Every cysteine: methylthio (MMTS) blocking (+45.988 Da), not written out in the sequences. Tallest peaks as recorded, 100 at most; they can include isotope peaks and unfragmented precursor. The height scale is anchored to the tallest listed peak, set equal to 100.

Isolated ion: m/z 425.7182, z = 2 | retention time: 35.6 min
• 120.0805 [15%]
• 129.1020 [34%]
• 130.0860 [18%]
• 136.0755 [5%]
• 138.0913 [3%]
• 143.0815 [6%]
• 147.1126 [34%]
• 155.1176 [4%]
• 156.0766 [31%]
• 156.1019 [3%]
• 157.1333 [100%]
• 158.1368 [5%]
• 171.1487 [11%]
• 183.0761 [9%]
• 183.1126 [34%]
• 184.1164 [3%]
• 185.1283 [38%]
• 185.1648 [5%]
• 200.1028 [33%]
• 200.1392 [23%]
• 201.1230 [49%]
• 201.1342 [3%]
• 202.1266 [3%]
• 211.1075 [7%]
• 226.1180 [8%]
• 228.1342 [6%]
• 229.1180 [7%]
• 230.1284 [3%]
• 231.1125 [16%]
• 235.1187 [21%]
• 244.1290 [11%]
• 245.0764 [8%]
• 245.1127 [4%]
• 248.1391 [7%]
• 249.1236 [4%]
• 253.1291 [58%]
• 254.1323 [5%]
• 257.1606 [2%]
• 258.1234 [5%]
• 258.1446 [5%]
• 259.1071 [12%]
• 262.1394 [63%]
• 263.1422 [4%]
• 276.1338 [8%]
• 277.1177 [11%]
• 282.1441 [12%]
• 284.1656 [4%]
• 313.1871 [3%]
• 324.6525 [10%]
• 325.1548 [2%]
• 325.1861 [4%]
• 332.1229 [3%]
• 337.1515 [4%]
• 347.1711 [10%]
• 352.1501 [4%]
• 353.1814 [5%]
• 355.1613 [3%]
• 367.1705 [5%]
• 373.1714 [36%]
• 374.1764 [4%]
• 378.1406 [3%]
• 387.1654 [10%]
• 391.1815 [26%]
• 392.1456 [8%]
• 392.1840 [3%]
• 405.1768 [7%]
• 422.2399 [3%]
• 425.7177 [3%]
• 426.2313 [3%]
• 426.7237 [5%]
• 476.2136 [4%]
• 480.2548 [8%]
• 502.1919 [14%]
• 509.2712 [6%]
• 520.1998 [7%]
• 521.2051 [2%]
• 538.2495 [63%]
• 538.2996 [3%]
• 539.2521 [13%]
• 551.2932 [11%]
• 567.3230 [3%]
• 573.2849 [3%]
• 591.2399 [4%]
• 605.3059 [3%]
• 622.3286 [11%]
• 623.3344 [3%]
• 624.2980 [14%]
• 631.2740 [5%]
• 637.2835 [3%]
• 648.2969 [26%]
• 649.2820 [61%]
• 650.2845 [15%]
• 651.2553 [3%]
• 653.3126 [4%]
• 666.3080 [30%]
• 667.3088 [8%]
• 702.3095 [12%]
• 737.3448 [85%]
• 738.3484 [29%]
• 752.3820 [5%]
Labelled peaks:
* 147.1126 = y(1)
* 262.1394 = y(2)
* 391.1815 = y(3)
* 538.2495 = y(4)
* 666.3080 = y(5)
* 737.3448 = y(6)
* 185.1283 = b(2)
* 313.1871 = b(3)
* 129.1020 = y(1)-18
* 130.0860 = y(1)-17
* 244.1290 = y(2)-18
* 245.1127 = y(2)-17
* 373.1714 = y(3)-18
* 648.2969 = y(5)-18
* 649.2820 = y(5)-17
* 324.6525 = y(5)-18(2+)
* 157.1333 = a(2)
* 425.7177 = parent(2+)
* 200.1028 = internal AQ
* 245.0764 = internal ED
* 248.1391 = internal QF-28
* 249.1236 = internal FE-28
* 259.1071 = internal FE-18
* 276.1338 = internal QF
* 277.1177 = internal FE
* 347.1711 = internal AQF
* 387.1654 = internal QFE-18
* 392.1456 = internal FED
* 405.1768 = internal QFE
* 476.2136 = internal AQFE
* 520.1998 = internal QFED
* 120.0805 = Imm-F
* 158.1368 = a(2) iso1
* 263.1422 = y(2) iso1
* 325.1548 = y(5)-18(2+) iso1
* 374.1764 = y(3)-18 iso1
* 392.1840 = y(3) iso1
* 521.2051 = internal QFED iso1
* 539.2521 = y(4) iso1
* 650.2845 = y(5)-17 iso1
* 667.3088 = y(5) iso1
* 738.3484 = y(6) iso1
Leading candidate: LAQFEDK
Confidence: high
Theoretical neutral mass: 849.4232 Da
Error: -1.6 ppm
Share of listed intensity explained: 64%
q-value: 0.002
Protein match: Uncharacterized protein (AXG93_163s1270, A0A176VCA7)
Residues: 1119-1125
Species: Marchantia polymorpha
Precursor neutral mass: 849.422 Da
Residues whose order the peaks leave open: none

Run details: Material from Marchantia polymorpha was analysed. The protease used was trypsin. Spectra were recorded on Orbitrap Exploris 480 using HCD fragmentation.